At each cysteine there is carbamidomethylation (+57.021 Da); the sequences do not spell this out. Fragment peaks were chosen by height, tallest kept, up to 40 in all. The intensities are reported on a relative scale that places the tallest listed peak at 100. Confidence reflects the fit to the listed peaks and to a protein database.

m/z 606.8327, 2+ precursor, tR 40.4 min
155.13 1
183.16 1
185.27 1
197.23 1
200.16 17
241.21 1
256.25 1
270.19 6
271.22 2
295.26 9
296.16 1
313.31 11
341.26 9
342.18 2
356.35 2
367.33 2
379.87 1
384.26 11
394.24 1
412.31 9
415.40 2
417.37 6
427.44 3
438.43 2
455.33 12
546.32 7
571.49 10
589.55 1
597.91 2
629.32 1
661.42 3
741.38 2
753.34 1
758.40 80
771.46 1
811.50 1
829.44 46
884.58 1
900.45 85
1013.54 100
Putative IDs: {"AKLAAPDELRE": 0.99}
Mods: none | Formula: C52H89N15O18 | Matched intensity: 89% | Measured neutral mass: 1211.651 Da | Residues the ladder does not order: L9-E11
Peak assignments:
b2-NH3+	183.16
b2+	200.16
b3-H2O+	295.26
b3+	313.31
b4+	384.26
y7++	415.40
y3+	417.37
a5+	427.44
b5-NH3+	438.43
b5+	455.33
y4+	546.32
y10++	571.49
y5+	661.42
y6-NH3+	741.38
y6+	758.40
y7+	829.44
y8+	900.45
y9+	1013.54

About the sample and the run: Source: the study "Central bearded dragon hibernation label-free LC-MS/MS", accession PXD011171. Sample from Pogona vitticeps. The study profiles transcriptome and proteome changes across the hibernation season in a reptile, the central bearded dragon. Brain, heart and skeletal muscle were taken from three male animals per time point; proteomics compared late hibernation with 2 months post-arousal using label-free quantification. Tissue homogenized in RIPA buffer with protease inhibitors, trypsin digestion, nanoLC C18 60 min gradient, Orbitrap Fusion Lumos positive DDA, HCD with ion-trap MS2, label-free quantification, Mascot search. The proteins were cleaved with trypsin. Measurements were performed with Orbitrap Fusion Lumos as the instrument. The fragment scans are low resolution (about ±0.5 m/z).